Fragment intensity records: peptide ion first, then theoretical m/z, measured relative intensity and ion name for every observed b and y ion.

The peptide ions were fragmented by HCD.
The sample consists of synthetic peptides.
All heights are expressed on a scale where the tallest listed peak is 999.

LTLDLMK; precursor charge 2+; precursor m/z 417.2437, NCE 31
(147.11,253) y1
(215.14,348) b2
(278.15,340) y2
(310.18,22) y5++
(328.22,2) b3
(360.70,19) y6++
(391.24,265) y3
(443.25,158) b4
(506.26,307) y4
(619.35,943) y5
(687.37,35) b6
(720.40,999) y6

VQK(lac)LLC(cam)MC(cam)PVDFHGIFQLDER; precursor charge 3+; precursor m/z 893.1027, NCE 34
(175.12,588) y1
(228.13,671) b2
(428.25,999) b3
(541.33,725) b4
(553.26,708) b8++
(654.42,103) b5
(814.45,508) b6
(920.48,537) y7
(945.49,83) b7
(977.51,92) y8
(1114.56,88) y9

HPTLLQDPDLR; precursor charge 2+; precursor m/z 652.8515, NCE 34
(175.12,165) y1
(235.12,999) b2
(288.20,949) y2
(336.17,14) b3
(449.25,17) b4
(500.28,638) y4
(562.33,14) b5
(584.32,58) y10++
(615.31,43) y5
(690.39,14) b6
(743.37,96) y6
(805.42,69) b7
(856.45,134) y7
(969.54,134) y8
(1017.50,41) b9
(1070.58,238) y9
(1167.64,219) y10

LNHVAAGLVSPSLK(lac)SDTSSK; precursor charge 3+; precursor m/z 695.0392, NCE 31
(147.11,182) y1
(161.09,9) y3++
(228.13,59) b2
(234.14,107) y2
(269.13,14) y5++
(321.18,76) y3
(365.19,220) b3
(388.72,156) b8++
(412.70,30) y7++
(422.22,218) y4
(438.26,45) b9++
(464.26,224) b4
(469.25,47) y8++
(481.77,104) b10++
(512.76,34) y9++
(535.30,90) b5
(537.25,160) y5
(561.29,955) y10++
(604.80,181) y11++
(606.34,249) b6
(624.28,524) y6
(663.36,473) b7
(730.42,4) b14++
(776.44,999) b8
(824.40,420) y7
(831.45,14) b16++
(859.96,3) y17++
(875.51,243) b9
(881.97,5) b17++
(928.49,4) y18++
(937.48,214) y8
(962.54,174) b10
(1024.52,292) y9
(1121.57,609) y10
(1146.63,11) b12
(1208.60,246) y11
(1259.71,16) b13
(1307.67,12) y12

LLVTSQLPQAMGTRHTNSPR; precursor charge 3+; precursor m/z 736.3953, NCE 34
(175.12,963) y1
(227.18,62) b2
(272.17,174) y2
(514.32,161) b5
(642.38,84) b6
(726.86,254) y13++
(755.47,67) b7
(783.40,119) y14++
(1355.66,169) y12
(1452.71,999) y13
(1565.80,118) y14

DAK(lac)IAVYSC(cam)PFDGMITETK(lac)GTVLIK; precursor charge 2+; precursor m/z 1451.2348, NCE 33
(147.11,188) y1
(260.20,49) y2
(387.19,999) b3
(500.27,304) b4
(571.31,331) b5
(630.42,90) y6
(670.38,98) b6
(830.53,87) y7
(1161.67,185) y10
(1462.82,92) y13
(1821.97,110) y16

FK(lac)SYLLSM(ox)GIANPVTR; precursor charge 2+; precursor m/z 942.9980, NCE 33
(175.12,264) y1
(276.17,180) y2
(348.19,930) b2
(375.24,103) y3
(414.24,127) y8++
(435.22,593) b3
(472.29,905) y4
(558.28,59) b9++
(586.33,320) y5
(598.29,89) b4
(657.37,613) y6
(711.37,107) b5
(770.45,127) y7
(824.46,61) b6
(827.47,781) y8
(911.49,134) b7
(974.51,287) y9
(1061.54,999) y10
(1174.62,738) y11
(1287.71,357) y12
(1450.77,159) y13
(1537.80,426) y14

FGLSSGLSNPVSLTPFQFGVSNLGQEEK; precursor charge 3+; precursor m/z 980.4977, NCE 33
(147.11,80) y1
(205.10,150) b2
(276.16,123) y2
(318.18,95) b3
(405.20,97) y3
(533.26,118) y4
(549.27,72) b6
(590.28,559) y5
(662.35,105) b7
(668.33,23) y12++
(703.36,274) y6
(749.38,66) b8
(790.39,155) y14++
(817.41,313) y7
(840.92,39) y15++
(863.43,308) b9
(904.44,999) y8
(960.48,59) b10
(990.51,83) y18++
(1003.51,239) y9
(1059.55,93) b11
(1060.53,991) y10
(1146.58,81) b12
(1207.60,779) y11
(1224.62,25) y23++
(1259.66,38) b13
(1335.65,143) y12
(1360.71,91) b14
(1482.72,97) y13
(1579.78,630) y14
(1604.83,18) b16
(1680.82,45) y15
(1880.94,29) y17

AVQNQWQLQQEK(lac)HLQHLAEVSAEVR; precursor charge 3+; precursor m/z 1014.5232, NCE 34
(171.11,183) b2
(175.12,753) y1
(274.19,480) y2
(299.17,218) b3
(413.21,94) b4
(474.27,121) y4
(541.27,207) b5
(555.80,106) y10++
(561.30,242) y5
(660.37,243) y6
(727.35,102) b6
(744.90,104) y13++
(789.41,183) y7
(844.96,239) y14++
(860.45,752) y8
(909.48,125) y15++
(973.51,573) y16++
(973.53,573) y9
(1037.54,278) y17++
(1094.08,427) y18++
(1110.59,618) y10
(1158.11,237) y19++
(1238.65,999) y11
(1251.15,252) y20++
(1351.73,349) y12
(1488.79,292) y13
(1688.91,152) y14

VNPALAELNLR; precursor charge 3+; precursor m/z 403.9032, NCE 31
(175.12,591) y1
(214.12,271) b2
(258.17,48) y4++
(288.20,247) y2
(311.17,60) b3
(382.21,685) b4
(402.25,999) y3
(414.75,36) y7++
(495.29,163) b5
(498.80,71) y9++
(515.33,844) y4
(566.33,62) b6
(644.37,431) y5
(695.37,68) b7
(715.41,349) y6
(828.49,219) y7
(899.53,10) y8

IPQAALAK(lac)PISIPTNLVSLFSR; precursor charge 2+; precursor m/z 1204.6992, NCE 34
(175.12,932) y1
(211.14,142) b2
(339.20,220) b3
(410.24,242) b4
(481.28,559) b5
(522.30,124) y4
(665.40,248) b7
(1133.63,772) y10
(1543.88,999) y14
(1815.04,130) y16

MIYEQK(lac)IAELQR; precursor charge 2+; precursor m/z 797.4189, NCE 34
(175.12,408) y1
(245.13,612) b2
(303.18,166) y2
(365.22,31) y6++
(408.20,126) b3
(416.26,281) y3
(465.27,26) y7++
(529.30,35) y8++
(537.24,76) b4
(545.30,303) y4
(616.34,999) y5
(729.43,801) y6
(865.41,39) b6
(929.54,626) y7
(1057.60,671) y8
(1186.64,648) y9
(1349.71,785) y10
(1462.79,37) y11

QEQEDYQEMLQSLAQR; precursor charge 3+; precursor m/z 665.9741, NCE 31
(175.12,463) y1
(258.11,262) b2
(287.67,31) y5++
(303.18,191) y2
(374.21,406) y3
(386.17,49) b3
(408.24,50) y7++
(487.30,388) y4
(574.33,787) y5
(630.24,283) b5
(702.39,999) y6
(793.30,233) b6
(815.47,355) y7
(921.36,53) b7
(946.51,119) y8
(1050.40,318) b8
(1075.56,217) y9
(1181.44,180) b9
(1203.61,5) y10
(1294.53,19) b10

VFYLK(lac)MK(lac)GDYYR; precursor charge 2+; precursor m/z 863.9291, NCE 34
(175.12,256) y1
(247.14,731) b2
(338.18,61) y2
(410.21,386) b3
(501.25,459) y3
(523.29,43) b4
(602.79,34) y8++
(616.27,72) y4
(659.33,21) y9++
(673.29,515) y5
(723.41,35) b5
(873.41,515) y6
(1004.45,999) y7
(1204.57,830) y8
(1317.65,522) y9
(1480.71,302) y10